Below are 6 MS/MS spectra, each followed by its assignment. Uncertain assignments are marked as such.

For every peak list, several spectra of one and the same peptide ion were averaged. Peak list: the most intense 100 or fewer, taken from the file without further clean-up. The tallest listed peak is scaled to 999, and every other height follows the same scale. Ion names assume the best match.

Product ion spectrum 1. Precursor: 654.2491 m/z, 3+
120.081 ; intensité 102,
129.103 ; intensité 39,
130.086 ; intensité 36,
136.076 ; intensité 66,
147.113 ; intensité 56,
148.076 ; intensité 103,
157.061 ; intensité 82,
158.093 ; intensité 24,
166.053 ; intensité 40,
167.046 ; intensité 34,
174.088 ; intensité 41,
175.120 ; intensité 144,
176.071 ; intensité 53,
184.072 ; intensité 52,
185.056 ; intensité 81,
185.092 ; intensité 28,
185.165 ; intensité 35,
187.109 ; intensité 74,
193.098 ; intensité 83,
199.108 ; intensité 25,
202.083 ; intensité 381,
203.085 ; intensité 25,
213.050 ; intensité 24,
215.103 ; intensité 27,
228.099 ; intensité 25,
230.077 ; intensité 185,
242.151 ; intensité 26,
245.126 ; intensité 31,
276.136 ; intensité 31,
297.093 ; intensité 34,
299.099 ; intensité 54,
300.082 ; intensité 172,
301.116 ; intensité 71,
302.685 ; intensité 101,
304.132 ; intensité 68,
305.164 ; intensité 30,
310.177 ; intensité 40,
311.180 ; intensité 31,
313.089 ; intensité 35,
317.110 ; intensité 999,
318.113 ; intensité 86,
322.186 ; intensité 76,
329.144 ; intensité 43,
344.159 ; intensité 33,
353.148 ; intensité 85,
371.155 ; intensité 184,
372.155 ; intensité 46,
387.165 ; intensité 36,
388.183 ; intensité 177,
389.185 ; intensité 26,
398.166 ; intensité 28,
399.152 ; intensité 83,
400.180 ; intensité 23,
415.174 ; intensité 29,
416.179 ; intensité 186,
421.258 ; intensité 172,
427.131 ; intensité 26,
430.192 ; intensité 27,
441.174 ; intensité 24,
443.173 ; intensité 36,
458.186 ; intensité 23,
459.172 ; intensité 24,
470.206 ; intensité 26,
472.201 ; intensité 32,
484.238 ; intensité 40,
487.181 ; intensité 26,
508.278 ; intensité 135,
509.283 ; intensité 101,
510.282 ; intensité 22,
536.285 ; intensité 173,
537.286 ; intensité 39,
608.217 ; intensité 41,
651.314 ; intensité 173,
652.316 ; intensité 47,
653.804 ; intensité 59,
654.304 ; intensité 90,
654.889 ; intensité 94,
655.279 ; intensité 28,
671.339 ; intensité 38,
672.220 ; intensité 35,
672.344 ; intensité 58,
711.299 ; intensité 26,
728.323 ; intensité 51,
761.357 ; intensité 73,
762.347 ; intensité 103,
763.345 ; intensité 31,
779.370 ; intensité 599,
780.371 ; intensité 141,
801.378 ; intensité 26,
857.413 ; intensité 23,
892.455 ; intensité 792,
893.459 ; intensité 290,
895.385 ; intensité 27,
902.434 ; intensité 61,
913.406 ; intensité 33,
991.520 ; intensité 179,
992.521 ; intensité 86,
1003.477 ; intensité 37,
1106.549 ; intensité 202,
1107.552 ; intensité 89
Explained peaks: 202.083 a2, 203.085 a2+i, 213.050 b2-NH3, 230.077 b2, 297.093 y2, 301.116 b3, 487.181 b5, 608.217 y7-CH4SO, 672.220 y7, 711.299 b8-NH3, 728.323 b8, 895.385 b11-H2O, 913.406 b11
Candidate sequences:
* NDAADLGAAGGMGGMGGM(+15.99)GGM(+15.99)M (0.40)
* NDAADLGAAGGMGGMGGMGGM(+15.99)M(+15.99) (0.20)
* NDAADLGAAGGMGGM(+15.99)GGMGGM(+15.99)M (0.10)
* NDAADLGAAGGM(+15.99)GGMGGMGGM(+15.99)M (0.05)
* none of these (0.25)
The doubt is over which residue is modified.

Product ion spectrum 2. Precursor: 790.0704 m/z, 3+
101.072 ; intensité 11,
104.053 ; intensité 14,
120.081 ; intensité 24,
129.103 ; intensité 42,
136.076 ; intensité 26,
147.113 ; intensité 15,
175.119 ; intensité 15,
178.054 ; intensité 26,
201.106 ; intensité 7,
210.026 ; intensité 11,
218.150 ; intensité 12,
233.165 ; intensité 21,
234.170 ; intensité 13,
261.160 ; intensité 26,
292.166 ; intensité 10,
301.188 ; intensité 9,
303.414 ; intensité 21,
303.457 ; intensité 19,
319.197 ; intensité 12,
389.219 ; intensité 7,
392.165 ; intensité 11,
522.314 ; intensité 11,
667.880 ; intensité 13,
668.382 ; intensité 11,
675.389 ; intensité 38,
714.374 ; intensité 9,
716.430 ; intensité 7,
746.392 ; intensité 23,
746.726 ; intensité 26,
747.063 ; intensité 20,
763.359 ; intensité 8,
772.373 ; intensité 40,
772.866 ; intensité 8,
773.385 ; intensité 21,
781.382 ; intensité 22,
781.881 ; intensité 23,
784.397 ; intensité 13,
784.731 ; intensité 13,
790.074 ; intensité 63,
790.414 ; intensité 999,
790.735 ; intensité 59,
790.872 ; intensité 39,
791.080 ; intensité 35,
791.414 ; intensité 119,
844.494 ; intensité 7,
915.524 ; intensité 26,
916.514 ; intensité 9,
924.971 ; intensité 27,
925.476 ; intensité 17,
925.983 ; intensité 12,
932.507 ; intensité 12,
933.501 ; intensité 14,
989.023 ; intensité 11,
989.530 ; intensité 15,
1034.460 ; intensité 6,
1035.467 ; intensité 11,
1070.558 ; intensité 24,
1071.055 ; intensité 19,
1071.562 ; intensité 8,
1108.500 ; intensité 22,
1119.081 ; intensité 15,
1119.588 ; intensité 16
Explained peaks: 101.072 imm(Q), 104.053 imm(M), 129.103 y1-H2O, 136.076 imm(Y), 147.113 y1, 201.106 a2, 218.150 y2, 301.188 y3-H2O, 319.197 y3, 389.219 int PYK, 392.165 b3, 522.314 y10^2, 667.880 y13^2, 668.382 y13^2+i, 716.430 y7, 746.392 y21^3, 746.726 y21^3+i, 747.063 y21^3+2i, 784.397 precursor-NH3^3, 784.731 precursor-NH3^3+i, 790.074 precursor^3, 844.494 y8, 915.524 y9, 916.514 y9+i, 924.971 y18^2, 925.476 y18^2+i, 925.983 y18^2+2i, 989.023 y19^2, 989.530 y19^2+i, 1034.460 b9, 1070.558 y20^2, 1071.055 y20^2+i, 1071.562 y20^2+2i, 1119.081 y21^2, 1119.588 y21^2+i
Candidate sequences:
* MPYKGDNIN(+0.98)GAYKAQGVQLTAK (0.90)
* MPYKGDN(+0.98)INGAYKAQGVQLTAK (0.05)
The doubt is over which residue is modified.

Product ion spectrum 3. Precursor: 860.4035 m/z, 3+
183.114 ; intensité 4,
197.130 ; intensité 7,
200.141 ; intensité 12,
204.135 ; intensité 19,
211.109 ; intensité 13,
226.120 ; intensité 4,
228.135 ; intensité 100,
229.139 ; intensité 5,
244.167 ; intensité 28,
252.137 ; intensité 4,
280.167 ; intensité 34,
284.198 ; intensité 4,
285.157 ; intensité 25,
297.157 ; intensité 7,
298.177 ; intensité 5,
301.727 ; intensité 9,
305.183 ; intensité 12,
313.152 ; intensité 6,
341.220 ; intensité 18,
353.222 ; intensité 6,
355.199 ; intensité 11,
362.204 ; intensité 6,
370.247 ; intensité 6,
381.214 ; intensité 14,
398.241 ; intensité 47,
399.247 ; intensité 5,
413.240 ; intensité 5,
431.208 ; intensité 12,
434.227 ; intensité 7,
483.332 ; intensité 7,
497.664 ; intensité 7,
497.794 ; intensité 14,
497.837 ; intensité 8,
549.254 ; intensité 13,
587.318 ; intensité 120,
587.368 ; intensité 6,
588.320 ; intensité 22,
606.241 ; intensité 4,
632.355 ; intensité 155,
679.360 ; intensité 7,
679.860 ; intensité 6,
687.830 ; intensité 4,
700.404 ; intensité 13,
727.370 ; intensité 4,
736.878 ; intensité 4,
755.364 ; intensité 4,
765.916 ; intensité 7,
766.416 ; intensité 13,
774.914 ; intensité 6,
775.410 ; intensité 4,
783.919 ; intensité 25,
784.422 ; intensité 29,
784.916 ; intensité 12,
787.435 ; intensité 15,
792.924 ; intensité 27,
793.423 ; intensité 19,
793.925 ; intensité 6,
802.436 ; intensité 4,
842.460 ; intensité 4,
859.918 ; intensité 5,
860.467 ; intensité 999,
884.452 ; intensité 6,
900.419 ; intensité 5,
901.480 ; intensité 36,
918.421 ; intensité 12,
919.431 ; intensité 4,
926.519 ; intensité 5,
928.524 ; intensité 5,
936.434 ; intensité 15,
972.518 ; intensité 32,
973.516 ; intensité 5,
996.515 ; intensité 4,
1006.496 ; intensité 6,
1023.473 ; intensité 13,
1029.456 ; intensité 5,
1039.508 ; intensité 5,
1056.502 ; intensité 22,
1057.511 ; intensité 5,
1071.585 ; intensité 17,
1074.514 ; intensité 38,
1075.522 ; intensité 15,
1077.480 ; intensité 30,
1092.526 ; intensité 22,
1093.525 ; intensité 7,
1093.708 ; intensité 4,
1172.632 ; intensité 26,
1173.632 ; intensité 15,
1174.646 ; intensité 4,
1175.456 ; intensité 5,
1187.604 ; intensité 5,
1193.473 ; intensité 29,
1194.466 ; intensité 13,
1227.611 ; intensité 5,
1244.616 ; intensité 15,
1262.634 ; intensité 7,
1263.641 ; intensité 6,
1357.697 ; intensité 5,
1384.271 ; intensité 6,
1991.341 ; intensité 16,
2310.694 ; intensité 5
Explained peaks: 280.167 int PVT-H2O, 285.157 y6-H2O^2, 297.157 int PQA, 298.177 int PVT, 362.204 y4, 587.318 y6, 588.320 y6+i, 606.241 b10^2, 700.404 y7, 755.364 b14-H3PO4^2, 787.435 y8, 884.452 y9-NH3, 901.480 y9, 972.518 y10, 973.516 y10+i, 1071.585 y11, 1172.632 y12, 1173.632 y12+i, 1174.646 y12+2i
Candidate sequences:
* MS(+79.97)QTVHFQGN(+0.98)PVTVANSIPQAGSK (0.45)
* MSQT(+79.97)VHFQGN(+0.98)PVTVANSIPQAGSK (0.45)
The doubt is over which residue is modified.

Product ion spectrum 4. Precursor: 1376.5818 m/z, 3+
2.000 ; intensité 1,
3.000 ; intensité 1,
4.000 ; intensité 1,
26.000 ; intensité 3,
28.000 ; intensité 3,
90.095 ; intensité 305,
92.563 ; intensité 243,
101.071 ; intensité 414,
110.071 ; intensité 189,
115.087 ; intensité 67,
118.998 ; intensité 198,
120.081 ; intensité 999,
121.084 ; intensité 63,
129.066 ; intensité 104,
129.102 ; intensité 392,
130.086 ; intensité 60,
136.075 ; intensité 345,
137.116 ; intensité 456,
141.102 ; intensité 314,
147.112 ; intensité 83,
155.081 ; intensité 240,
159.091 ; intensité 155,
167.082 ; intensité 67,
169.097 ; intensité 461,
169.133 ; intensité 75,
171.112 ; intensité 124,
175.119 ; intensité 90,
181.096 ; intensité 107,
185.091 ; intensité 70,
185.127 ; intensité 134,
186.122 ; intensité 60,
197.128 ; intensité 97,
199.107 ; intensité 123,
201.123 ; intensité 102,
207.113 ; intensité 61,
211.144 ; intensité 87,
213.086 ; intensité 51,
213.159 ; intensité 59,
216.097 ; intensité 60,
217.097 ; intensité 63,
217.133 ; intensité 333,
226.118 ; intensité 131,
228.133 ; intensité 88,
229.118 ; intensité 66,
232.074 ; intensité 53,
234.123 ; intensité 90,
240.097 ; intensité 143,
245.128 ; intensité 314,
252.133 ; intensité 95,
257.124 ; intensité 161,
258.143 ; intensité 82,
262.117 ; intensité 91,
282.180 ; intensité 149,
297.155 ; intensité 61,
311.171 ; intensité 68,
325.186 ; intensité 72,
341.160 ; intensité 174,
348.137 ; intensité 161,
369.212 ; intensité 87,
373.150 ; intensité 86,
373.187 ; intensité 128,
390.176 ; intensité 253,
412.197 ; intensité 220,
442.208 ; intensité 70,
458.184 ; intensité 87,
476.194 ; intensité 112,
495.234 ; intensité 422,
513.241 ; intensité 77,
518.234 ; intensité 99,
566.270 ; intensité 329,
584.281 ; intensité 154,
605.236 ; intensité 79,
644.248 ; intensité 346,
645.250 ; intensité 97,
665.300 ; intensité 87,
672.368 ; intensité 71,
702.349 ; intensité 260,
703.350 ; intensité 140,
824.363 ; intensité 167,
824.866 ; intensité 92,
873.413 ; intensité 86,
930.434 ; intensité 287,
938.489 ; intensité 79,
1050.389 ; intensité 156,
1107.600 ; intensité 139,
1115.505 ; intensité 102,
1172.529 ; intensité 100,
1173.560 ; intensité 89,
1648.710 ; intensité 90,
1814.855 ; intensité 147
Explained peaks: 101.071 imm(Q), 120.081 imm(F), 121.084 imm(F)+i, 129.102 y1-H2O, 130.086 y1-NH3, 147.112 y1, 234.123 a2, 258.143 y2-NH3, 262.117 b2, 348.137 int PFC, 373.150 b3-NH3, 373.187 int PFQ, 390.176 b3, 442.208 int GQQQ, 476.194 int PFCQ, 518.234 b4, 605.236 int PFCQE, 665.300 b5, 702.349 y7, 703.350 y7+i, 824.363 y17^2, 824.866 y17^2+i, 873.413 y9, 930.434 y10, 1115.505 y12, 1172.529 y13
Candidate sequences:
* NFQQFFGDDSPFCQEGSPFQSSPFCQGGQGGNGGGQQQK (0.90)

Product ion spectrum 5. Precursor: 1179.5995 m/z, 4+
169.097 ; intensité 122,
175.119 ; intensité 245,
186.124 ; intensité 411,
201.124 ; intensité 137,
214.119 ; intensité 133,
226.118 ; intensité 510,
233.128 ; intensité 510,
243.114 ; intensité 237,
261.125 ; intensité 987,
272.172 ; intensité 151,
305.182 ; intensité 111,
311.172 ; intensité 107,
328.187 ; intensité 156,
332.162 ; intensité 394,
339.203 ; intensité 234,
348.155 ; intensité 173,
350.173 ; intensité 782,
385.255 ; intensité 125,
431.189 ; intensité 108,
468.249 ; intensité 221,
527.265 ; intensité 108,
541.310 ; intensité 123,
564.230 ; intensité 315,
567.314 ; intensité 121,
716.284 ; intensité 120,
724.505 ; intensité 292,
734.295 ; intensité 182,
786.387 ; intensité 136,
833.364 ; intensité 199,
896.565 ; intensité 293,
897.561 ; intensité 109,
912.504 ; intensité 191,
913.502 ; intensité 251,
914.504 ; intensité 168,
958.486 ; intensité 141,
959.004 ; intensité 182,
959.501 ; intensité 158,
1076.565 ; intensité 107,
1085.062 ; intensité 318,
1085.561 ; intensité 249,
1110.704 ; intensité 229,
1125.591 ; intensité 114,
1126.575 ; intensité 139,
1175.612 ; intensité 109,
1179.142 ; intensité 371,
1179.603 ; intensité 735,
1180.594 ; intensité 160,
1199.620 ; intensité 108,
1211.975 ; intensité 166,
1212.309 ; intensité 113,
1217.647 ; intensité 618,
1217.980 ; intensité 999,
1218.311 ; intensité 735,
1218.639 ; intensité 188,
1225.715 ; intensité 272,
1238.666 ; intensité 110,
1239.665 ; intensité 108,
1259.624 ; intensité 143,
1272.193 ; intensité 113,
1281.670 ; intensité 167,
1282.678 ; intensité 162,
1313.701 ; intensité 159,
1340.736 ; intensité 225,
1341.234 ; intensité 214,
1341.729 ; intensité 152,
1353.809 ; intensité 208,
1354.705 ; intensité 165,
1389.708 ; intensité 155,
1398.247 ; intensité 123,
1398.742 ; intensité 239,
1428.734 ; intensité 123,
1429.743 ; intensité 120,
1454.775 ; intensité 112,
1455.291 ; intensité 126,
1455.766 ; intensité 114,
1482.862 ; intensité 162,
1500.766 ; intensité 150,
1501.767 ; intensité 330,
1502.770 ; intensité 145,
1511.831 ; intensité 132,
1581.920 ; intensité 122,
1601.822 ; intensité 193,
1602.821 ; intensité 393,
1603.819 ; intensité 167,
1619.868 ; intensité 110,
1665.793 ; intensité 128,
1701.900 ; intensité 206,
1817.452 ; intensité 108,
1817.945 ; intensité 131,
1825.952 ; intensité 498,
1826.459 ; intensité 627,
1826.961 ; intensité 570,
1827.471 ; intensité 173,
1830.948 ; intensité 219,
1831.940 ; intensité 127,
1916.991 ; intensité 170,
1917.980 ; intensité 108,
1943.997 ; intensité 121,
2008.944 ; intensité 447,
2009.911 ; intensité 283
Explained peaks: 175.119 y1, 186.124 a2, 214.119 b2, 272.172 y2, 311.172 b3, 348.155 int PYS, 385.255 y3, 564.230 int PYSTD, 724.505 y6, 896.565 y8, 897.561 y8+i, 1110.704 y10, 1179.603 precursor^4, 1225.715 y11, 1313.701 y36^3, 1353.809 y12, 1389.708 y24-H2O^2, 1398.742 y24^2, 1482.862 y13, 1511.831 y26^2, 1581.920 y14, 1619.868 y28^2, 1817.452 y33-H2O^2, 1817.945 y33-H2O^2+i
Candidate sequences:
* NVPYSTDSTVPSASASELIDHALQMN(+0.98)KFEVEKDTIGDIIILPR (0.75)
* N(+0.98)VPYSTDSTVPSASASELIDHALQMNKFEVEKDTIGDIIILPR (0.25)
The doubt is over which residue is modified.

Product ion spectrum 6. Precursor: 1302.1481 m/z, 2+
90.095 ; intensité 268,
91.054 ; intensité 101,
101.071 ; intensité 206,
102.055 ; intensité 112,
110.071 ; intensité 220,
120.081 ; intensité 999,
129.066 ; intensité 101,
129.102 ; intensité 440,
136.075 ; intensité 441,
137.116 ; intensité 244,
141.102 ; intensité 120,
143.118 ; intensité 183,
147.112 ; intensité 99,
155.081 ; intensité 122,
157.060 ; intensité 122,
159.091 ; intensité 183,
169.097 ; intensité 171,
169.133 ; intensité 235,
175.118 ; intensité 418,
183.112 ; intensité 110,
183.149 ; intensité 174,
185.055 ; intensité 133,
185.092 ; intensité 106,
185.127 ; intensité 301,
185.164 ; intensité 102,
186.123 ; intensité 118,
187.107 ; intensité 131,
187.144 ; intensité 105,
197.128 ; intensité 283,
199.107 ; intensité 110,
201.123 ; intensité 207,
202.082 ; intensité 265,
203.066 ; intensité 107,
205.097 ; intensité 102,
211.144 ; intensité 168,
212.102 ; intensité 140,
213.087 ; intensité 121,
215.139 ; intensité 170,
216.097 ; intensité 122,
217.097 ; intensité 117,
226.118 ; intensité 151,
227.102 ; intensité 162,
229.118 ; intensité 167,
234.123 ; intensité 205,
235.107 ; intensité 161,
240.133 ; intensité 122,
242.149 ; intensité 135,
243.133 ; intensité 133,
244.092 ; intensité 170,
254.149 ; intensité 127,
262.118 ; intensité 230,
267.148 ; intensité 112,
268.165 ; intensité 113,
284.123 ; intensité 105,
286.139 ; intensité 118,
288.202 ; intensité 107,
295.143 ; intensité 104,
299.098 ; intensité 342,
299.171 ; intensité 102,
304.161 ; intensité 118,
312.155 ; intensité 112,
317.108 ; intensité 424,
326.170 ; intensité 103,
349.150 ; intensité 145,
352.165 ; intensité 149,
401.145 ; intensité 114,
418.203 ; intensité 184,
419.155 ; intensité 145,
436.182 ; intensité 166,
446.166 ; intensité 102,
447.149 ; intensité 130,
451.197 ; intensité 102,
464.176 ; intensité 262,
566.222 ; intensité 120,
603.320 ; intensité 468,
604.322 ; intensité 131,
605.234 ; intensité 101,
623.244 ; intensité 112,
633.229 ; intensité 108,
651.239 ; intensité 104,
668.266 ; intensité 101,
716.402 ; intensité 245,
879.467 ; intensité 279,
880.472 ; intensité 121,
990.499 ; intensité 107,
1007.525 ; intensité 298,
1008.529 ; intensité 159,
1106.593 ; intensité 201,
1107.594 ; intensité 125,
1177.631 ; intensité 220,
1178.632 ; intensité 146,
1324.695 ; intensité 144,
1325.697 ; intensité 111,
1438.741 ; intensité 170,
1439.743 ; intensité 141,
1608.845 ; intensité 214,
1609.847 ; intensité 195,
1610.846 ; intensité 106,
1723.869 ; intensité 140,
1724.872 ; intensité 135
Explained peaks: 101.071 imm(Q), 102.055 imm(E), 120.081 imm(F), 136.075 imm(Y), 175.118 y1, 185.055 b2-NH3, 202.082 b2, 286.139 int DGL, 299.098 b3-H2O, 299.171 int AVQ, 304.161 y2, 317.108 b3, 352.165 int FFG, 418.203 y3, 436.182 a4, 446.166 b4-H2O, 447.149 b4-NH3, 464.176 b4, 603.320 y5, 604.322 y5+i, 651.239 b6-NH3, 668.266 b6, 716.402 y6, 879.467 y7, 880.472 y7+i, 990.499 y8-NH3, 1007.525 y8, 1008.529 y8+i, 1106.593 y9, 1107.594 y9+i, 1177.631 y10, 1178.632 y10+i, 1324.695 y11, 1325.697 y11+i, 1438.741 y12, 1439.743 y12+i, 1608.845 y14, 1609.847 y14+i, 1610.846 y14+2i, 1723.869 y15, 1724.872 y15+i
Candidate sequences:
* NSN(+0.98)FFGLVDGLNFAVQYLGKNER (0.90)
* N(+0.98)SNFFGLVDGLNFAVQYLGKNER (0.10)
The doubt is over which residue is modified.

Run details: The sample was prepared from Escherichia coli. Fragmentation: HCD.